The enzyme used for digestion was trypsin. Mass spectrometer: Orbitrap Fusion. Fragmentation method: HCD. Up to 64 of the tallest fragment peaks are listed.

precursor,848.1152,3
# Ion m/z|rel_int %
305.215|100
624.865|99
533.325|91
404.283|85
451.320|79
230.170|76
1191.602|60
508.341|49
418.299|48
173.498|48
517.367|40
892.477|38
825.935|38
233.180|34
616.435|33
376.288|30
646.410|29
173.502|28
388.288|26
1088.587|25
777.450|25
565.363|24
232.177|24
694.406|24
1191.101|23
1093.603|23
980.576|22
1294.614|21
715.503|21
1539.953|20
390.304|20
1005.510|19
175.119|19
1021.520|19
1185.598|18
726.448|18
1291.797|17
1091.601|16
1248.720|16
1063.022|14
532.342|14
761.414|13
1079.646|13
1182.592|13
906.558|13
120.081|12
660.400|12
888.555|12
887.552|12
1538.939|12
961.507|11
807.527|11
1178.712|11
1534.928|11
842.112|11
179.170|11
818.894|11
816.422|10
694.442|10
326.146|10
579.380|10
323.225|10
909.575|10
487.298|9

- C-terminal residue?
  Lysine [K].

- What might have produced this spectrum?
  {"[TMTpro]-LDLMDEGTDARDVLENK[TMTpro]": "confident, 99%"}

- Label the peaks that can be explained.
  [(305.215, "intact tag"), (624.865, "y8++"), (533.325, "b2"), (451.320, "y1"), (418.299, "b1"), (892.477, "b5"), (825.935, "y12++"), (646.410, "b3"), (777.450, "b4"), (565.363, "y2"), (694.406, "y3"), (1294.614, "b9"), (390.304, "a1"), (1005.510, "y15++"), (1021.520, "b6"), (1248.720, "y8"), (1063.022, "y16++"), (761.414, "y11++"), (906.558, "y5"), (888.555, "y5-H2O"), (842.112, "p-H2O+++"), (818.894, "b12++")]

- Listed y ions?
  y1, y2, y3, y5, y8, y11, y12, y15 and y16.

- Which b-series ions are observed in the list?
  b1, b2, b3, b4, b5, b6, b9 and b12.

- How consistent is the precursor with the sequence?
  Calculated m/z 848.1153 implies an error of -0.2 ppm.